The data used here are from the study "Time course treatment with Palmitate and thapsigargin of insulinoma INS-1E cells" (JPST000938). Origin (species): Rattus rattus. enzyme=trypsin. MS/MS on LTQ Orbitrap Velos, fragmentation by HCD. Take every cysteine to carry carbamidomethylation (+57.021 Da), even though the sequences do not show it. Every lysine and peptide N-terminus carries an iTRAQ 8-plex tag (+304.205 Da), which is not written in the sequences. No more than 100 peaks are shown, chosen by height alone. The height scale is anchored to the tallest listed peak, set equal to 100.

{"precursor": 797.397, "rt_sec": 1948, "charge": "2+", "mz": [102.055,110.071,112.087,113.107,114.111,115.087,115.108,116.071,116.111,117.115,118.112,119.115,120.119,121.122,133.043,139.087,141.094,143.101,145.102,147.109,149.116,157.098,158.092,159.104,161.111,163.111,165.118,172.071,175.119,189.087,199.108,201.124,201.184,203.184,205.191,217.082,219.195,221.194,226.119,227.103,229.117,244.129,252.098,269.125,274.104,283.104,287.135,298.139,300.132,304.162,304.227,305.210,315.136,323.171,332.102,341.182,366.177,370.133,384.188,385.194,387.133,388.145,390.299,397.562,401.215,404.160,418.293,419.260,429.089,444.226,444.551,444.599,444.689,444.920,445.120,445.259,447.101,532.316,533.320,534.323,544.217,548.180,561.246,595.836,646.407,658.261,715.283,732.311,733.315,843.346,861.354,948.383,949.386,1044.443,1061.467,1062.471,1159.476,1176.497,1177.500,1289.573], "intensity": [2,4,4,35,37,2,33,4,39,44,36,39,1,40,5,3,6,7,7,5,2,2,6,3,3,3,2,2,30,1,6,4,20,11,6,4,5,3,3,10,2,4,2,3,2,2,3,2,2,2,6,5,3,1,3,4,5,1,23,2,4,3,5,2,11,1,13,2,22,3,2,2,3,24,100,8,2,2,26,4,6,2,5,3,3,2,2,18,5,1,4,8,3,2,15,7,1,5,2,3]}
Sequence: IN(deam)ISEGNCPER (prob. 99%)
Chemical formula: C58[13C]7H108N19[15N]O24S
Calculated monoisotopic mass: 1592.7771 Da
Share of listed intensity explained: 61%
Backbone bonds with an ion: 9 of 10
Observed mass: 1592.779 Da
Order not shown by the fragments: G6-N7
Fragment annotation: 175.119 = y(1)+, 304.162 = y(2)+, 401.215 = y(3)+, 561.246 = y(4)+, 732.311 = y(6)+, 861.354 = y(7)+, 948.383 = y(8)+, 1061.467 = y(9)+, 1176.497 = y(10)+, 418.293 = b(1)+, 533.320 = b(2)+, 646.407 = b(3)+, 158.092 = y(1)-NH3+, 287.135 = y(2)-NH3+, 384.188 = y(3)-NH3+, 544.217 = y(4)-NH3+, 658.261 = y(5)-NH3+, 715.283 = y(6)-NH3+, 843.346 = y(7)-H2O+, 1044.443 = y(9)-NH3+, 1159.476 = y(10)-NH3+, 390.299 = a(1)+, 274.104 = int(SEG), 332.102 = int(GNC), 387.133 = int(CPE), 388.145 = int(SEGN), 102.055 = E immonium, 112.087 = R-NH3 immonium, 133.043 = C(cam) immonium, 305.210 = whole tag, 113.107 = reporter, 114.111 = reporter, 115.108 = reporter, 116.111 = reporter, 117.115 = reporter, 118.112 = reporter, 119.115 = reporter, 120.119 = reporter, 121.122 = reporter, 385.194 = y(3)-NH3+ M+1, 534.323 = b(2)+ M+1, 733.315 = y(6)+ M+1, 949.386 = y(8)+ M+1, 1062.471 = y(9)+ M+1, 1177.500 = y(10)+ M+1